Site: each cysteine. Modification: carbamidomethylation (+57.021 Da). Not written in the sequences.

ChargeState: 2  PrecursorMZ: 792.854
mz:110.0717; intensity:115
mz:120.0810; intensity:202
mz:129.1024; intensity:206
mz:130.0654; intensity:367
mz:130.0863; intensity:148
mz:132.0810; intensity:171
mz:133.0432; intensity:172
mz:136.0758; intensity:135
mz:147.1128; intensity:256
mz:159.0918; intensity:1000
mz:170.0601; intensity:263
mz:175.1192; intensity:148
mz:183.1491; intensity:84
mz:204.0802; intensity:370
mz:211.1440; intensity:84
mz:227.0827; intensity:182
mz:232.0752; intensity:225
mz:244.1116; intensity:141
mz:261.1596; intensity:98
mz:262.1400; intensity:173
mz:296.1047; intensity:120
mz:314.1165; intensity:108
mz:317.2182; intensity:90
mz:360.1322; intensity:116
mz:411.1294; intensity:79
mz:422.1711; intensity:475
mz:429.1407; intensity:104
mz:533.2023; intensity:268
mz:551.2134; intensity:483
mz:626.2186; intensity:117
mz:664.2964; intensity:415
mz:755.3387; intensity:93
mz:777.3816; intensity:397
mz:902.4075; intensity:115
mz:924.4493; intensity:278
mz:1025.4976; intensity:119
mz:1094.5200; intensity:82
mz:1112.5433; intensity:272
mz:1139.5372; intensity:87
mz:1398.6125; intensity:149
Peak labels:
- 147.1128: y1
- 262.1400: y2
- 422.1711: y3
- 551.2134: y4
- 664.2964: y5
- 777.3816: y6
- 924.4493: y7
- 1025.4976: y8
- 1139.5372: y9
- 1398.6125: y12
- 244.1116: b2
- 129.1024: y1-H2O
- 130.0863: y1-NH3
- 533.2023: y4-H2O
- 261.1596: internal FL
- 120.0810: immonium F
- 133.0432: immonium C(cam)
- 159.0918: immonium W
Top candidate: WGSDNTFLIECDK (0.99)
Calculated mass: 1583.6926 Da; Matched intensity: 60%; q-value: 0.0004; Source protein: Transferase CAF17 homolog, mitochondrial (LOC118275881, A0A9R0EPH1); Position in protein: 91-103; Neutral mass: 1583.693 Da; Stretches of unproven order: S3-D4

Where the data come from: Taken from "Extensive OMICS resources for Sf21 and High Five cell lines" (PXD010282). Organisms in this study: Spodoptera frugiperda and Trichoplusia ni. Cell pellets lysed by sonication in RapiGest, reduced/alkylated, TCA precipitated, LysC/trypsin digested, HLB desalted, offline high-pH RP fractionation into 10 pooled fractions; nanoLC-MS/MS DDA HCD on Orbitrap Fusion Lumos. Sample details: strain: Sf21; material: cells; extract: tryptic peptides, high pH reversed-phase prefractionated; method: MaxQuant Andromeda peak list, HCD FTMS. Digestion enzyme: trypsin. Note that fragments of known charge are reported as if singly charged.